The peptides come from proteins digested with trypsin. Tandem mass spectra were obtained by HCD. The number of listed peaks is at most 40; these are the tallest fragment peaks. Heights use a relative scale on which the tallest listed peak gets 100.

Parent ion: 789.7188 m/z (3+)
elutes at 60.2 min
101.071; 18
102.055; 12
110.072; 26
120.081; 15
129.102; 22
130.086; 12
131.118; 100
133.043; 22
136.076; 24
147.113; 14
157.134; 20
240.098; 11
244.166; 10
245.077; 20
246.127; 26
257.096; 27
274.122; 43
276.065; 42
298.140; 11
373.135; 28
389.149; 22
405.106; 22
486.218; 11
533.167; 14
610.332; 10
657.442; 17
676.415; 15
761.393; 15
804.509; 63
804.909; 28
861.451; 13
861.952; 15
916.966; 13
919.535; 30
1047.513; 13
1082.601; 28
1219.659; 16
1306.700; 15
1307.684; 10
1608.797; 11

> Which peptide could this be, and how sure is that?
LC[Carbamidomethyl]DEQLSSQSHYDFGLRALK
How sure: almost certain, 99%

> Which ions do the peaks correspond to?
147.11: y1+
657.44: y6+
804.51: y7+
919.54: y8+
1082.60: y9+
1219.66: y10+
610.33: y10++
1306.70: y11+
761.39: y13++
804.91: y14++
861.45: y15++
1047.51: y18++
274.12: b2+
389.15: b3+
129.10: y1-H2O+
130.09: y1-NH3+
916.97: y16-NH3++
246.13: a2+
245.08: internal DE
276.07: internal C[Carbamidomethyl]D
373.14: internal DEQ
405.11: internal C[Carbamidomethyl]DE
486.22: internal DEQL
533.17: internal C[Carbamidomethyl]DEQ
101.07: imm Q
102.06: imm E
110.07: imm H
120.08: imm F
133.04: imm C(cam)
136.08: imm Y
861.95: y15++ 13C

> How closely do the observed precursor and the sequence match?
Compared with the calculated m/z (789.7181), the error amounts to +0.9 ppm.